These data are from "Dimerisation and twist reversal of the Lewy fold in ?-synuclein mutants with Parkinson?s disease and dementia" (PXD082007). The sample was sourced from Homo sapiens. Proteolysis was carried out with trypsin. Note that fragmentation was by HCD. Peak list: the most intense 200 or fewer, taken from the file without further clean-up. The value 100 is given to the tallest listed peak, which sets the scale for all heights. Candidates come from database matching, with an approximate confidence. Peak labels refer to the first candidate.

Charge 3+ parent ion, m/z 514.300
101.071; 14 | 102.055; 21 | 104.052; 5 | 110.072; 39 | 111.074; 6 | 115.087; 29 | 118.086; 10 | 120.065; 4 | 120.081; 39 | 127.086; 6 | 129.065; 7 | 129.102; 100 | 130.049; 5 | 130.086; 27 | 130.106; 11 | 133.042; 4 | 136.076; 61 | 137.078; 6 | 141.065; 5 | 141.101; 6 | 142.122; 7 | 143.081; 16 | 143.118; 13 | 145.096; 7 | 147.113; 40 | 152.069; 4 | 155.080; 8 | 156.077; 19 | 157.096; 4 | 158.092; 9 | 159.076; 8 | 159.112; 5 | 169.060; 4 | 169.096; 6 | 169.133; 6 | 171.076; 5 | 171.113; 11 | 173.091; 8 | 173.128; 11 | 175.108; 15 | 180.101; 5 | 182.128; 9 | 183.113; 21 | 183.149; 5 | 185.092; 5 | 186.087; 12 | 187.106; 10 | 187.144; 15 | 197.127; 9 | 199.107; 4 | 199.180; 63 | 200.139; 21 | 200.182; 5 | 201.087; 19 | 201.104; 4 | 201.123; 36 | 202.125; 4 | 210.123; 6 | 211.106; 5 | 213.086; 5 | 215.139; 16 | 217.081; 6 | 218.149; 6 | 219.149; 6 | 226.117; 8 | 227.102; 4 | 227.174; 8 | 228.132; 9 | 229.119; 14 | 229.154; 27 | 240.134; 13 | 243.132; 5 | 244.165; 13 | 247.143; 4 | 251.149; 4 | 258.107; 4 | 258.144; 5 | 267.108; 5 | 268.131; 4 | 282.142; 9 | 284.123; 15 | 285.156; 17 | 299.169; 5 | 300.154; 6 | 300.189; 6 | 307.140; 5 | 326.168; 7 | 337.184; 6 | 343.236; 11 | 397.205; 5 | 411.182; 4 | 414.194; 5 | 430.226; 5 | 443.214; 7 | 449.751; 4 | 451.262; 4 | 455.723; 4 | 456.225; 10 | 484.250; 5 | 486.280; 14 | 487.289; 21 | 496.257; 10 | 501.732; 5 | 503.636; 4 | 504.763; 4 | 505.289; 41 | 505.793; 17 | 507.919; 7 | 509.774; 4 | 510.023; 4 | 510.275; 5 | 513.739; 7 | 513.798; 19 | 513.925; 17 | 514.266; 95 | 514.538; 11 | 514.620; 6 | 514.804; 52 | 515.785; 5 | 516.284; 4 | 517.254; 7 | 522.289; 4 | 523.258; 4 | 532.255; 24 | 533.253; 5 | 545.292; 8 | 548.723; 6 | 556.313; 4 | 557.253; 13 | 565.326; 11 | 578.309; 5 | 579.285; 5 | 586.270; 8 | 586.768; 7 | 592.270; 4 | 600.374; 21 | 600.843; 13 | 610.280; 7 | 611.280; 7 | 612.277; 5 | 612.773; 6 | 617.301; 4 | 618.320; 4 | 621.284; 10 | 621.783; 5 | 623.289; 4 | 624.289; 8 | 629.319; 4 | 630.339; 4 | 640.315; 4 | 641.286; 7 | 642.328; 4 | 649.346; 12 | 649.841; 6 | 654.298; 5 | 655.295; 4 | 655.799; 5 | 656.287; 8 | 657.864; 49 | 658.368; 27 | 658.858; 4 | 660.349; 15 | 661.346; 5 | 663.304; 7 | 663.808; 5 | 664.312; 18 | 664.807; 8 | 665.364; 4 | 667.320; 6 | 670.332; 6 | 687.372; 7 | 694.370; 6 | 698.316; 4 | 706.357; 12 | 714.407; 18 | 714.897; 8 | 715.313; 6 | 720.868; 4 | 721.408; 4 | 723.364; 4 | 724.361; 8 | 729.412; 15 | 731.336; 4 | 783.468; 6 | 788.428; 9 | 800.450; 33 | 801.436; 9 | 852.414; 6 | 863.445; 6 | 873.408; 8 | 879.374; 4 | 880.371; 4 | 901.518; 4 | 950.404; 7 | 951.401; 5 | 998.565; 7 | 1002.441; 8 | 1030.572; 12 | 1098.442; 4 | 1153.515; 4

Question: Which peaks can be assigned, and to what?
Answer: 147.113 [y1+] | 307.140 [y2+] | 532.255 [y4+] | 660.349 [y5+] | 1030.572 [y8+] | 565.326 [y9++] | 600.843 [y10++] | 657.864 [y11++] | 714.407 [y12++] | 227.174 [b2+] | 129.102 [y1-H2O+] | 130.086 [y1-NH3+] | 556.313 [y9-H2O++] | 649.346 [y11-NH3++] | 199.180 [a2+] | 101.071 [imm(Q)] | 102.055 [imm(E)] | 133.042 [imm(C(cam))] | 130.106 [y1-H2O+ isotope] | 200.182 [a2+ isotope] | 533.253 [y4+ isotope] | 658.368 [y11++ isotope]

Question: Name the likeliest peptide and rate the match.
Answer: LINAVELKKPQC[Carbamidomethyl]K
Est. probability: 99%
Next best: none close